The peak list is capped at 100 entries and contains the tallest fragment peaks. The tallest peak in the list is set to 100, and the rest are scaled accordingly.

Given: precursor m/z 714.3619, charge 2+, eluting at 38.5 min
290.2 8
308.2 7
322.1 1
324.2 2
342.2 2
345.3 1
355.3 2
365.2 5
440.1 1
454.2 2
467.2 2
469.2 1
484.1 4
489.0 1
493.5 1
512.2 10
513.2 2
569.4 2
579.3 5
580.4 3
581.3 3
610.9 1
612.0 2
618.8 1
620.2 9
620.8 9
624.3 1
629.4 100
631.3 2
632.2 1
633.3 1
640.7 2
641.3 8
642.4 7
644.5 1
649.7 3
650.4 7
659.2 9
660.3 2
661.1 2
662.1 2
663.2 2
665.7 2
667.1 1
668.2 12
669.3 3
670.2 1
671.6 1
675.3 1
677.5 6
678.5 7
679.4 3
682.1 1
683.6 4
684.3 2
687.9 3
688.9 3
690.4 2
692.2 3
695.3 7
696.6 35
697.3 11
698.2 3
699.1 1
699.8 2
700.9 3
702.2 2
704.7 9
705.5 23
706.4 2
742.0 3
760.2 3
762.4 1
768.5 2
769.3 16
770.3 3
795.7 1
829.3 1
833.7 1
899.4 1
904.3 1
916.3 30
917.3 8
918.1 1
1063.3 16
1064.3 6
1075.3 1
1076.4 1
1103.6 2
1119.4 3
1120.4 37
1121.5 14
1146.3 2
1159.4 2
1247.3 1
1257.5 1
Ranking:
* AVHGFFTSNNATR[+6.0201] [0.99]
PTMs: a heavy SILAC label on R13 | Elemental formula: C56[13C]6H92N20O19 | Intensity explained: 60% | Backbone bonds with an ion: 7 of 12 | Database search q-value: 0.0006 | Source protein: 26S proteasome non-ATPase regulatory subunit 3 (Psmd3, P14685) | Location: 112-124 | Protein's organism: Mus musculus | Observed mass: 1426.709 Da
Peak assignments:
* 629.4 = y11^2+
* 1120.4 = y10
* 916.3 = y8
* 705.5 = precursor-H2O^2+
* 769.3 = y7
* 1063.3 = y9
* 1121.5 = y10 isotope
* 668.2 = y6
* 512.2 = b5
* 620.2 = y11-H2O^2+
* 659.2 = b6
* 641.3 = b6-H2O
* 917.3 = y8 isotope
* 308.2 = b3
* 1064.3 = y9 isotope
* 365.2 = b4
* 484.1 = a5
* 669.3 = y6 isotope
* 581.3 = y5
* 760.2 = b7
* 770.3 = y7 isotope
* 660.3 = b6 isotope
* 513.2 = b5 isotope

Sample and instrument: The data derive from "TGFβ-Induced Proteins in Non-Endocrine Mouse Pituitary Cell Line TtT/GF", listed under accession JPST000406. Species: Mus musculus. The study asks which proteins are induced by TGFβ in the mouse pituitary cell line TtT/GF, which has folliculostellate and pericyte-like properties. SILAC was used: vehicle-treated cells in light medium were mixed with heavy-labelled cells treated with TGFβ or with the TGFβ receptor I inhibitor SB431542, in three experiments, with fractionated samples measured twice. Conditions of this sample: strain: TtT/GF; material: cultured cells; silac mix: vehicle (light) and SB431542 TGFβ receptor I inhibitor (heavy); fraction: fraction 23. Digestion was done with trypsin. The experiment used LTQ Orbitrap as its mass spectrometer. Fragment masses are of low resolution, good to about 0.5 m/z.